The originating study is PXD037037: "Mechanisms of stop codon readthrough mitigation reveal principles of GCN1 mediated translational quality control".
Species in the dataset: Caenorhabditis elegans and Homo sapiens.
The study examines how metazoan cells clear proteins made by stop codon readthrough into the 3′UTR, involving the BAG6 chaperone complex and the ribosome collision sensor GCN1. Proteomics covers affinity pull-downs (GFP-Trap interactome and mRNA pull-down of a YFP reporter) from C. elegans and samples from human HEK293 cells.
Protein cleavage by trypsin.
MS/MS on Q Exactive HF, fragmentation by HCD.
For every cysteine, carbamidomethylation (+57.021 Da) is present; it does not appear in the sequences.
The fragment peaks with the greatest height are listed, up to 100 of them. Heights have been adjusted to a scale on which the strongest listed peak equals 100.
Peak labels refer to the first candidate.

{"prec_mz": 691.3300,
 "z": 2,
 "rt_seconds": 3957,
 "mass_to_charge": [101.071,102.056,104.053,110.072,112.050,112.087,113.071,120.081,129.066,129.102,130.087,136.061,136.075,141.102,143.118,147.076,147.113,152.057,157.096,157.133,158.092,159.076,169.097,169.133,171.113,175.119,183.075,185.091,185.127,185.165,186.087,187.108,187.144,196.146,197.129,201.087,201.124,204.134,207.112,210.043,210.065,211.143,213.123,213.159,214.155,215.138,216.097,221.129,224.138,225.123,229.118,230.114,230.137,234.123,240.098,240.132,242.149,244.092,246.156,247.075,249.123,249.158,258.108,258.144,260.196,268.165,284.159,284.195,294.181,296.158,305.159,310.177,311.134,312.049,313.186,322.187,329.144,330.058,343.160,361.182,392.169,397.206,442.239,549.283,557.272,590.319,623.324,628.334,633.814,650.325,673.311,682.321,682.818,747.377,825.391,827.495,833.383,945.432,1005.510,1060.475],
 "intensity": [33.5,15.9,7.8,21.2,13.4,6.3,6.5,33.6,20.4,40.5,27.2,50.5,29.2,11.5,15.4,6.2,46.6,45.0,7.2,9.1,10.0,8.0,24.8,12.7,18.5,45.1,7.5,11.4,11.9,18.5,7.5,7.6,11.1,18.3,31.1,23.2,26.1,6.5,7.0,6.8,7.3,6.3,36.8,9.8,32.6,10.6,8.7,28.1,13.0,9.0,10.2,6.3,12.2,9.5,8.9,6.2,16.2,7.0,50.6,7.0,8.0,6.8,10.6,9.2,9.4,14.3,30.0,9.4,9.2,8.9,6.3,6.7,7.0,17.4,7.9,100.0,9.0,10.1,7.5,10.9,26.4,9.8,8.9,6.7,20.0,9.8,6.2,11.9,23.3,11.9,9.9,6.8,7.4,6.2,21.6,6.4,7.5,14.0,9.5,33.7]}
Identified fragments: 175.12 = y1 +R, 322.19 = y2 +F, 825.39 = y6, 633.81 = y10^2, 229.12 = b2 +DI, 442.24 = b4 +GR, 557.27 = b5 +D, 945.43 = b8 +PQY, 1060.48 = b9 +D, 158.09 = y1-NH3, 305.16 = y2-NH3, 201.12 = a2, 258.14 = a3, 682.32 = prec-H2O^2, 682.82 = prec-NH3^2, 101.07 = immonium Q, 112.09 = immonium R-NH3, 120.08 = immonium F, 136.08 = immonium Y
Best match: DIGRDPQYDFR [0.99]
Mods: none
Elemental formula: C60H88N18O20
Theoretical neutral mass: 1380.6422 Da
Mass error: +2.3 ppm
Intensity explained: 28%
Neutral mass: 1380.645 Da